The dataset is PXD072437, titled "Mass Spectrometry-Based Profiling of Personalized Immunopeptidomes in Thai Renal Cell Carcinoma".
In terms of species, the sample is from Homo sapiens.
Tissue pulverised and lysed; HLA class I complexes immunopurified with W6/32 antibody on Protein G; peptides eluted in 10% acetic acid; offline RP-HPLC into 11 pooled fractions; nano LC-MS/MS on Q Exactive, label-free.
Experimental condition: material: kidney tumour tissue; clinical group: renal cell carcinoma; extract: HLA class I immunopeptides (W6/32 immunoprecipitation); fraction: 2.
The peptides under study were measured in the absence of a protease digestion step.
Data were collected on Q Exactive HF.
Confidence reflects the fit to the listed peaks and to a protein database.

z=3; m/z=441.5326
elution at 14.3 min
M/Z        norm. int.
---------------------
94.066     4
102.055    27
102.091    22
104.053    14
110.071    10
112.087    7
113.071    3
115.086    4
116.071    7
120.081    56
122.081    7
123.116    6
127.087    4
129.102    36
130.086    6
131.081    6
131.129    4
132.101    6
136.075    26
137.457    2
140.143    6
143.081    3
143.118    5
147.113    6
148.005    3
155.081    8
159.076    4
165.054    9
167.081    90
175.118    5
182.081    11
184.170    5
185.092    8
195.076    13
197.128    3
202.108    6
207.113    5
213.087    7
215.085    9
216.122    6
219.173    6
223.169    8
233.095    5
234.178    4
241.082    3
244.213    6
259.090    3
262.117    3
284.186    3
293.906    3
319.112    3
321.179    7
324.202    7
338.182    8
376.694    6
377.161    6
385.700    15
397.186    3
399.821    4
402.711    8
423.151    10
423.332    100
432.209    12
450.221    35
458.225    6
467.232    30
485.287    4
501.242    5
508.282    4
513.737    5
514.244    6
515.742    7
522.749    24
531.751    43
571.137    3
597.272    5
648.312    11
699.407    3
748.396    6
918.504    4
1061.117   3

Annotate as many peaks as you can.
* 182.081 = y1
* 338.182 = y2
* 501.242 = y3
* 648.312 = y4
* 402.711 = y5++
* 467.232 = y6++
* 531.751 = y7++
* 597.272 = y8++
* 458.225 = y6-H2O++
* 522.749 = y7-H2O++
* 102.055 = a1
* 233.095 = a2
* 104.053 = imm M
* 112.087 = imm R-NH3
* 120.081 = imm F
* 136.075 = imm Y

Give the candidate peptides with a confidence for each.
EMEERFYRY
Certainty: 0.99
Competing matches: none found

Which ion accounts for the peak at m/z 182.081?
The identity of the m/z 182.081 peak is y1: the last residue (Y), charge 1+.

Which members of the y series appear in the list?
y1, y2, y3, y4, y5, y6, y7 and y8.

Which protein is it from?
Chromodomain-helicase-DNA-binding protein 4 (CHD4, Q14839), residues 607 to 615.